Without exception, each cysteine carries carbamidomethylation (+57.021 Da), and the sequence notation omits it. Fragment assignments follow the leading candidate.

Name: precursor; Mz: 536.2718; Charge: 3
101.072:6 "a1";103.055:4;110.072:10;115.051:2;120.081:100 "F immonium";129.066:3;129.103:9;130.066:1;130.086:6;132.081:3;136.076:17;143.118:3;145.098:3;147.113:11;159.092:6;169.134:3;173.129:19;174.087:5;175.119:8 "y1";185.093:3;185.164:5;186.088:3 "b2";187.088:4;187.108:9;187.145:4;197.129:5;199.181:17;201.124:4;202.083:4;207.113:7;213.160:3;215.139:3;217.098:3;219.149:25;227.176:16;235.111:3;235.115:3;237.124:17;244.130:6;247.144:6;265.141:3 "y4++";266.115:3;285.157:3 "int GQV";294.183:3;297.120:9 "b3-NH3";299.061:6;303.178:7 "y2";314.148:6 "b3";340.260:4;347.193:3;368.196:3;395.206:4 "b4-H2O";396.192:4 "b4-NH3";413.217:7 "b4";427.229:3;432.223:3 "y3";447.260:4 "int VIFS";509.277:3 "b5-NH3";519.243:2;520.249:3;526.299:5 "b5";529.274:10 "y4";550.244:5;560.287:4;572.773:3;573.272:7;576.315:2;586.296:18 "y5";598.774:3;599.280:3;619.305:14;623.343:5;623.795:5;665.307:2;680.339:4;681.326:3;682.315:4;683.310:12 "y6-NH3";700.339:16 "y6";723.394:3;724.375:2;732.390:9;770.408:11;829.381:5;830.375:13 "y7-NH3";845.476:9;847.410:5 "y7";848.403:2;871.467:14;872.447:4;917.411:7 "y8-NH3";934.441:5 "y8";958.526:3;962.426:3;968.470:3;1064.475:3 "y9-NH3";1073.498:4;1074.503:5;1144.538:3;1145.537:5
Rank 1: QGQVIFSFNGPEQR - very strong, 99%
Modified residues: none; Precursor error: +2.2 ppm; Matched intensity: 38%; Cleavages seen: 12 of 13; Measured neutral mass: 1605.794 Da

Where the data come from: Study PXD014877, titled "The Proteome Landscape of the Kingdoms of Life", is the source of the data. Proteins were digested with trypsin. Which instrument and fragmentation? Q Exactive and HCD.